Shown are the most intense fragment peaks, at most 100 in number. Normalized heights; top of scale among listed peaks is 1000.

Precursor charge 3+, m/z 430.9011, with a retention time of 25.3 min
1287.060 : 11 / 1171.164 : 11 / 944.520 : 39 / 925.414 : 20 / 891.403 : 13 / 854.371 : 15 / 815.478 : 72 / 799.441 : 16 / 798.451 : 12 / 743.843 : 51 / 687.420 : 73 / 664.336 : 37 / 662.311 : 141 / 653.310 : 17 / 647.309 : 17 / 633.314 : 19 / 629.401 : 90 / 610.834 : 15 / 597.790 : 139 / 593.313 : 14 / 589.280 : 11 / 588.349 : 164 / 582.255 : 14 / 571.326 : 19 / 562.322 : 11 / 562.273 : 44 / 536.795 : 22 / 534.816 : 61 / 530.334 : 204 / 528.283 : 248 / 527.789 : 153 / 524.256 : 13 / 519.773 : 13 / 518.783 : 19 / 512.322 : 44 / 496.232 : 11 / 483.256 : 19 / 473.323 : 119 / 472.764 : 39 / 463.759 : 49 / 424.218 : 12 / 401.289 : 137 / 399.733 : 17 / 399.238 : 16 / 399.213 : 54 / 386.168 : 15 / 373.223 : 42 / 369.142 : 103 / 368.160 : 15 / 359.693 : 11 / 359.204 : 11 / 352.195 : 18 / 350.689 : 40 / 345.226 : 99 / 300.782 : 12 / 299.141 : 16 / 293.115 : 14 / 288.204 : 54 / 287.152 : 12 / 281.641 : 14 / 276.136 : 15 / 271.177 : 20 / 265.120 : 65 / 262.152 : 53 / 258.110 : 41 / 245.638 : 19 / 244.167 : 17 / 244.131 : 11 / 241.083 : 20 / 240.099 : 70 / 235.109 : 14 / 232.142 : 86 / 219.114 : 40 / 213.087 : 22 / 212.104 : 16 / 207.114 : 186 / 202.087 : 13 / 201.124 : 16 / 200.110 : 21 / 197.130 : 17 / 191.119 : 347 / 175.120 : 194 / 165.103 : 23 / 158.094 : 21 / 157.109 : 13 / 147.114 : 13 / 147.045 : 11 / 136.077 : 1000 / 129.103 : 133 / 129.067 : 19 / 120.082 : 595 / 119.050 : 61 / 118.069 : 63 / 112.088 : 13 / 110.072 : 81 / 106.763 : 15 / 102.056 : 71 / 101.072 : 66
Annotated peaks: [(101.07, "Imm-Q"), (102.06, "Imm-E"), (112.09, "Imm-R-NH3"), (120.08, "Imm-F"), (157.11, "y1-H2O+"), (158.09, "y1-NH3+"), (175.12, "y1+"), (191.12, "a2+"), (219.11, "b2+"), (232.14, "y2+"), (345.23, "y3+"), (368.16, "int QEQ-H2O"), (386.17, "int QEQ"), (399.24, "y7-H2O++"), (399.73, "y7-NH3++"), (463.76, "y8-H2O++"), (472.76, "y8++"), (473.32, "y4+"), (527.79, "y9-H2O++"), (528.28, "y9-NH3++"), (536.80, "y9++"), (571.33, "y5-NH3+"), (588.35, "y5+"), (687.42, "y6+"), (798.45, "y7-NH3+"), (815.48, "y7+"), (944.52, "y8+")]
Leading candidate: AFQEQVDKLGR
P(correct): 99%
Lower-ranked matches: none
Molecular formula: C56H91N17O18
Monoisotopic mass: 1289.6728 Da
Error: +6.7 ppm
Cleavages seen: 9 of 10
Source protein: Nuclear receptor subfamily 2 group F member 6 (NR2F6, P10588)
Organism: Homo sapiens
Stretches of unproven order: A1-F2
Looks chimeric with: AYYEFREEAYHSR (4+, m/z 430.95): b2+ 235.11, y2+ 262.15, y3+ 399.21, y4+ 562.27, y5+ 633.31, y7+ 891.40

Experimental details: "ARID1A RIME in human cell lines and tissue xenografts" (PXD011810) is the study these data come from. Sample source (organism): Homo sapiens. Digestion was done with trypsin. Fragmentation used: HCD.